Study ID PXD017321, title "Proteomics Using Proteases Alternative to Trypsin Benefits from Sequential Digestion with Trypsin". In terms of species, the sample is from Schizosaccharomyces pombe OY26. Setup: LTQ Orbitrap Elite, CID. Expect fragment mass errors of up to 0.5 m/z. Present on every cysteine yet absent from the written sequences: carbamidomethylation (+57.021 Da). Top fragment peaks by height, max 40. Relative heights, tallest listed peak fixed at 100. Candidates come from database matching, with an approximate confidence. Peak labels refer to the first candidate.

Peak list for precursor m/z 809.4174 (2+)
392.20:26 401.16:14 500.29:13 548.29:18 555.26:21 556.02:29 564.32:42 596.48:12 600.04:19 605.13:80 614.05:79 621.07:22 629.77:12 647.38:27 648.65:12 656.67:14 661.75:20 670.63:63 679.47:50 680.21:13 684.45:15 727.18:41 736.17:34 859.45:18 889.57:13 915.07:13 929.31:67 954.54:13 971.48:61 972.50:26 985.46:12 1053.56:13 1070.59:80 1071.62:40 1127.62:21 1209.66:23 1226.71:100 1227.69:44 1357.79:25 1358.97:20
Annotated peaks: 392.20: y(3) +MIE, 548.29: y(5) +GV, 647.38: y(6) +V, 684.45: b(6), 971.48: b(9) +SSI, 1070.59: b(10) +V, 1127.62: b(11) +G, 564.32: b(11)++, 1226.71: b(12) +V, 614.05: b(12)++, 1357.79: b(13) +M, 679.47: b(13)++, 736.17: b(14)++ +I, 954.54: b(9)-NH3, 1053.56: b(10)-NH3, 1209.66: b(12)-NH3, 972.50: b(9) M+1, 1071.62: b(10) M+1, 1227.69: b(12) M+1, 1358.97: b(13) M+1
Suggested sequence: QIRNGDSSIVGVMIE (0.99)
Modifications: none; Calculated monoisotopic mass: 1616.8192 Da; Explained intensity: 60%; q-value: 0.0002; Protein match: Phospho-2-dehydro-3-deoxyheptonate aldolase, tyrosine-inhibited (aro4, Q9UT09); Protein positions: 301-315; Organism: Schizosaccharomyces pombe; Measured neutral mass: 1616.820 Da; Residues the ladder does not order: Q1-D6, S7-I9